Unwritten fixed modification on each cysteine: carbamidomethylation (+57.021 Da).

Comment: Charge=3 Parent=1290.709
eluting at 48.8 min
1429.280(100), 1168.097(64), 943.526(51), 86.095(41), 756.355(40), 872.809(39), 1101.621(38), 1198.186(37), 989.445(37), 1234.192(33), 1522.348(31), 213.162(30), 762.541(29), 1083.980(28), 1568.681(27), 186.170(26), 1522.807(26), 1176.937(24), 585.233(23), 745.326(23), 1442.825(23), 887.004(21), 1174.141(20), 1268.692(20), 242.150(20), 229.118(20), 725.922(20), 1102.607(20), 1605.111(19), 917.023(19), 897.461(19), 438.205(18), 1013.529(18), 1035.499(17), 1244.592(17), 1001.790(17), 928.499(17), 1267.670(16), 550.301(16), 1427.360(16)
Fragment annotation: none
Likeliest peptide: unidentified
Observed mass: 3869.105 Da

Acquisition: For digestion, trypsin was used. Tandem mass spectra were obtained by CID.